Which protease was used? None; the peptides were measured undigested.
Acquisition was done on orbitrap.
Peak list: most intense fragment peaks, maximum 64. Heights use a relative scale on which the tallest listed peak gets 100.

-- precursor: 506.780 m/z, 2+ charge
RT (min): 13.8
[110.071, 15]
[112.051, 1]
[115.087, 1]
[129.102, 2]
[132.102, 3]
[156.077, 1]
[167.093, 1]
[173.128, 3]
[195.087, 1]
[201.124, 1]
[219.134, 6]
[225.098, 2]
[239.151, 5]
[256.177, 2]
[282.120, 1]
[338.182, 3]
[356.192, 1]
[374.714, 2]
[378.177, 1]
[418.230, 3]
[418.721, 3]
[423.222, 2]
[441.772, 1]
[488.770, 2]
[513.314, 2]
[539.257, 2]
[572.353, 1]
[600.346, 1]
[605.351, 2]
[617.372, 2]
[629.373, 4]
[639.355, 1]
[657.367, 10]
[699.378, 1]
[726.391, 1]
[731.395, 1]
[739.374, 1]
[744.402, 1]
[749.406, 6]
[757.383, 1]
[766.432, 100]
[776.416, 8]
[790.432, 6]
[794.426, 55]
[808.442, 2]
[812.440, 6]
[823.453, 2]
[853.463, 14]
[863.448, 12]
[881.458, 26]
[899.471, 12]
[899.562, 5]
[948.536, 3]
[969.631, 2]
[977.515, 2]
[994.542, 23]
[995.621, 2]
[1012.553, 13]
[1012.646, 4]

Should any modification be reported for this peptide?
No reportable modification.

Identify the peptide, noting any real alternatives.
1. VRKESGHSL (very high, 99%)

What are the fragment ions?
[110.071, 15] immonium H
[112.051, 1] ?
[115.087, 1] ?
[129.102, 2] ?
[132.102, 3] y1
[156.077, 1] ?
[167.093, 1] ?
[173.128, 3] ?
[195.087, 1] ?
[201.124, 1] y2-H2O
[219.134, 6] y2
[225.098, 2] ?
[239.151, 5] b2-NH3
[256.177, 2] b2
[282.120, 1] int. SGH
[338.182, 3] y3-H2O
[356.192, 1] y3
[374.714, 2] ?
[378.177, 1] ?
[418.230, 3] ?
[418.721, 3] ?
[423.222, 2] ?
[441.772, 1] ?
[488.770, 2] ?
[513.314, 2] b4
[539.257, 2] ?
[572.353, 1] a5
[600.346, 1] b5
[605.351, 2] ?
[617.372, 2] ?
[629.373, 4] a6
[639.355, 1] b6-H2O
[657.367, 10] b6
[699.378, 1] ?
[726.391, 1] ?
[731.395, 1] ?
[739.374, 1] y7-H2O
[744.402, 1] ?
[749.406, 6] ?
[757.383, 1] y7
[766.432, 100] a7
[776.416, 8] b7-H2O
[790.432, 6] ?
[794.426, 55] b7
[808.442, 2] ?
[812.440, 6] ?
[823.453, 2] ?
[853.463, 14] a8
[863.448, 12] b8-H2O
[881.458, 26] b8
[899.471, 12] ?
[899.562, 5] ?
[948.536, 3] ?
[969.631, 2] ?
[977.515, 2] ?
[994.542, 23] ?
[995.621, 2] ?
[1012.553, 13] parent
[1012.646, 4] ?

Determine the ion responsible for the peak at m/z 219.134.
That peak, m/z 219.134, is y2: the last 2 residues (SL), charge 1+.